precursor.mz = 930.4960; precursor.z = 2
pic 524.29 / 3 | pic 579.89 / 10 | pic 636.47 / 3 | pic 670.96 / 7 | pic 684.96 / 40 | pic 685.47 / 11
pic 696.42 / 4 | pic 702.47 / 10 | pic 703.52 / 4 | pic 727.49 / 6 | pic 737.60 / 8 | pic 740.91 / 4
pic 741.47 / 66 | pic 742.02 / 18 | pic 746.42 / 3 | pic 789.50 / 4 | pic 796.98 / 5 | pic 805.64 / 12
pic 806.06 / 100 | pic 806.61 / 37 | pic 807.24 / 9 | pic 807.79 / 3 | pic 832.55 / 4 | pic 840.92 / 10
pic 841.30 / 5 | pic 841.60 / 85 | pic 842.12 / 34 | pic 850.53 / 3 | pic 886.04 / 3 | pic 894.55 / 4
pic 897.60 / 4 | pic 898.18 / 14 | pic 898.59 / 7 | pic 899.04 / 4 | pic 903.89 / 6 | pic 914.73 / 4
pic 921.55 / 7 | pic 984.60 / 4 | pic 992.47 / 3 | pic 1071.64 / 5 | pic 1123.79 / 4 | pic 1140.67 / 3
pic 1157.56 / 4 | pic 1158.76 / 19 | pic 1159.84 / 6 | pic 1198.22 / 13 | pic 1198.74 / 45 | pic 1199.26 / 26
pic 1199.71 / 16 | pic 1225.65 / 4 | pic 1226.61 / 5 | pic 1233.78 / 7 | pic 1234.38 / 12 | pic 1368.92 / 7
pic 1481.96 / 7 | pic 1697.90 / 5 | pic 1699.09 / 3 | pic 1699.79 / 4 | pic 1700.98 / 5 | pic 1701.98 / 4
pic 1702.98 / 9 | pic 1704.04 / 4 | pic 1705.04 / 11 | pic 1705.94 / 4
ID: [TMTpro]-K[TMTpro]C[Carbamidomethyl]SSSPLLEAC[Carbamidomethyl] - high
Modifications: a TMTpro tag on the N-terminus, a TMTpro tag on K1, carbamidomethylation on C2 and carbamidomethylation on C11; Theoretical neutral mass: 1858.9778 Da; Intensity explained: 48%; Precursor neutral mass: 1858.977 Da; Specificity: one end was not made by the enzyme; Stretches of unproven order: P6-L7
Ions assigned:
m/z 702.47: y(6)
m/z 789.50: y(7)
m/z 737.60: b(1)
m/z 897.60: b(2)
m/z 984.60: b(3)
m/z 1071.64: b(4)
m/z 1158.76: b(5)
m/z 579.89: b(5) 2+
m/z 1368.92: b(7)
m/z 684.96: b(7) 2+
m/z 1481.96: b(8)
m/z 741.47: b(8) 2+
m/z 806.06: b(9) 2+
m/z 841.60: b(10) 2+
m/z 1140.67: b(5)-H2O
m/z 921.55: precursor-H2O 2+
m/z 703.52: y(6) 13C
m/z 1159.84: b(5) 13C

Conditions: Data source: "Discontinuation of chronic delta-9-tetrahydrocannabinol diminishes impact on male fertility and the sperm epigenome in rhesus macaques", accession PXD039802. The sample comes from Macaca mulatta. Conditions of this sample: run type: fraction series; material: seminal fluid; mixed conditions: pre-THC, moderate THC, heavy THC and post-discontinuation samples plus pooled reference. Peptides were generated by digestion with trypsin. Spectrometer: Orbitrap Fusion. The fragment scans are low resolution (about ±0.5 m/z).